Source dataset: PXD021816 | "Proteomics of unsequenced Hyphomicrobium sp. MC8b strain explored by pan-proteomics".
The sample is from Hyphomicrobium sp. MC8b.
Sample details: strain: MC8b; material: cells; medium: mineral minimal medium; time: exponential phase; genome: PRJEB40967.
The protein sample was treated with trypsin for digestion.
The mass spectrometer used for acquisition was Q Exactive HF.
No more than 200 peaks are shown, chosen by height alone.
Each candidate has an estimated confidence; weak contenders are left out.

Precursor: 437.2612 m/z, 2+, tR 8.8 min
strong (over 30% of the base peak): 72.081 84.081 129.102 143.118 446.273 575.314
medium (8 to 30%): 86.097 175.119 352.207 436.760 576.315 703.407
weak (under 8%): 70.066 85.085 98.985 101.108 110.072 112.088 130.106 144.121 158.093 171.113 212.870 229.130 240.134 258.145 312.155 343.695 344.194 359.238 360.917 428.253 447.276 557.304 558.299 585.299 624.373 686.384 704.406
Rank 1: AVKESIAR (prob. 99%)
Calculated mass: 872.5080 Da
Matched intensity: 73%
Bonds covered: 5 of 7
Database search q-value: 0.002
Precursor neutral mass: 872.508 Da
Residues whose order the peaks leave open: A1-V2, I6-A7
Peaks accounted for: 72.081: immonium V; 84.081: immonium K-NH3; 85.085: immonium K-NH3 iso1; 86.097: immonium L/I; 101.108: immonium K; 112.088: immonium R-NH3; 143.118: a2; 144.121: a2 iso1; 158.093: y1-NH3; 171.113: b2; 175.119: y1; 229.130: y2-NH3; 258.145: b5^2; 343.695: y6-NH3^2; 344.194: y6-NH3^2 iso1; 352.207: y6^2; 359.238: y3; 428.253: b4; 446.273: y4; 447.276: y4 iso1; 557.304: y5-H2O; 575.314: y5; 576.315: y5 iso1; 686.384: y6-NH3; 703.407: y6; 704.406: y6 iso1